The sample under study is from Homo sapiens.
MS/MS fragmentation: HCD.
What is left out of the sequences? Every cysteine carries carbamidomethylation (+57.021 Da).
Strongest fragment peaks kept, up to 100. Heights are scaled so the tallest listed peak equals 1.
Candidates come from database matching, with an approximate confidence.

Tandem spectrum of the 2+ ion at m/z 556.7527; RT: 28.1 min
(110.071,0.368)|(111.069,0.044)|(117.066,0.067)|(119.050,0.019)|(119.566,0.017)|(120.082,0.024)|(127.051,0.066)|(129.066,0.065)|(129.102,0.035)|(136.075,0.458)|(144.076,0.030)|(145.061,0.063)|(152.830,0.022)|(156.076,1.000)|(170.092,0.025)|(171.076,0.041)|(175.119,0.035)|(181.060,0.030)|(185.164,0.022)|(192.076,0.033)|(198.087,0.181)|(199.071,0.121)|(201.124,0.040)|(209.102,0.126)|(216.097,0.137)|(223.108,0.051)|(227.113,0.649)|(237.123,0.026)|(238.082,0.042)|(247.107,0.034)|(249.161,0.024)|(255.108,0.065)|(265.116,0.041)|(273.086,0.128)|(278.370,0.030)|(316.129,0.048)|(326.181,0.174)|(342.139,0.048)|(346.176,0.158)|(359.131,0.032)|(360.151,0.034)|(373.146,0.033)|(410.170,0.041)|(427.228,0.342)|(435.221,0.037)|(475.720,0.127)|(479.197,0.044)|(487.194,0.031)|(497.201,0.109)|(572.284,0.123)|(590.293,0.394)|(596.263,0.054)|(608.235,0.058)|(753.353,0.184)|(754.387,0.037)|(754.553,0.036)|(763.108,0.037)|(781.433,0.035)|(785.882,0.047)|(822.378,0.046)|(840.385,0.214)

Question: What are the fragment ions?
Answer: 110.07 [H immonium]; 117.07 [a2+]; 127.05 [b2-H2O+]; 136.08 [Y immonium]; 145.06 [b2+]; 156.08 [y1+]; 198.09 [internal-SQ-H2O]; 201.12 [internal-TV]; 209.10 [y2-H2O+]; 216.10 [internal-SQ]; 227.11 [y2+]; 237.12 [internal-YT-CO]; 247.11 [internal-YT-H2O]; 255.11 [b3-H2O+]; 265.12 [internal-YT]; 326.18 [y3+]; 342.14 [b4-H2O+]; 360.15 [b4+]; 427.23 [y4+]; 435.22 [internal-YTVA]; 475.72 [y8-H2O++]; 572.28 [y5-H2O+]; 590.29 [y5+]; 753.35 [y6+]; 822.38 [y7-H2O+]; 840.39 [y7+]

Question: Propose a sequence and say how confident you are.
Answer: GSQSYYTVAH (confidence 99%)

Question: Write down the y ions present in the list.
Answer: y1, y2, y3, y4, y5, y6 and y7.

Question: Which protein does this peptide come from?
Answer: SWI/SNF-related matrix-associated actin-dependent regulator of chromatin subfamily A member 2 (SMARCA2, P51531), residues 697 to 706.

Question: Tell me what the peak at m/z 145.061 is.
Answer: Ion: b2+. m/z: 145.061. Corresponds to the first 2 residues (GS), charge 1+.